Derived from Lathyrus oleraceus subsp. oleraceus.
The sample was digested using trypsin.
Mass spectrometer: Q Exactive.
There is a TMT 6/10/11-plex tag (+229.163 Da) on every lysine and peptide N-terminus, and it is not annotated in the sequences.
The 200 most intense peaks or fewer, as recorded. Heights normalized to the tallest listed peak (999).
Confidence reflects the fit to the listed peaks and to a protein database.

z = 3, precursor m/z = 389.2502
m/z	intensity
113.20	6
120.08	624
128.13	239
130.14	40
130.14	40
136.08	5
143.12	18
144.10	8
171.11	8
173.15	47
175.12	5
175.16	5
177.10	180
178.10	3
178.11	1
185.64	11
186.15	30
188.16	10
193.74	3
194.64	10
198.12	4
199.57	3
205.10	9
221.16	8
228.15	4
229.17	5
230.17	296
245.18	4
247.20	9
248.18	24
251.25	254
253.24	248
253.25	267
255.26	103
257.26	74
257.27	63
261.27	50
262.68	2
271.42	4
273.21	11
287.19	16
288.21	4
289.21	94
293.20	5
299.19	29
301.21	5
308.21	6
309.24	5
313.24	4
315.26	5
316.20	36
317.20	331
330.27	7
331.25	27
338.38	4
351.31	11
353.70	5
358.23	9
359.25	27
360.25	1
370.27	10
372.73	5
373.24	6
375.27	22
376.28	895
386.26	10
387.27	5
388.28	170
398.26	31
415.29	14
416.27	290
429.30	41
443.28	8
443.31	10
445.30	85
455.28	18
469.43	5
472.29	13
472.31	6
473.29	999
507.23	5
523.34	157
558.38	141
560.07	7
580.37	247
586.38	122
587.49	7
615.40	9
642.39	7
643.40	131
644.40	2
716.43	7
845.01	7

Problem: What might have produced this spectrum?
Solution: SVGLGFK - 99%

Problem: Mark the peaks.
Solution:
  376.28 y1 +K
  523.34 y2 +F
  580.37 y3 +G
  317.20 b1 +S
  416.27 b2 +V
  473.29 b3 +G
  586.38 b4 +L
  643.40 b5 +G
  359.25 y1-NH3
  398.26 b2-H2O
  455.28 b3-H2O
  289.21 a1
  445.30 a3
  558.38 a4
  615.40 a5
  143.12 internal GL-CO
  171.11 internal GL
  177.10 internal GF-CO
  205.10 internal GF
  120.08 immonium F
  230.17 intact tag
  128.13 reporter ion
  130.14 reporter ion
  130.14 reporter ion
  178.11 internal GF-CO isotope
  360.25 y1-NH3 isotope
  644.40 b5 isotope

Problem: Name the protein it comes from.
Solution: Small ribosomal subunit protein uS17 (KIW84_041186, A0A9D4X9J8, Pisum sativum), residues 246 to 252 (other genes whose proteins hold it: 17).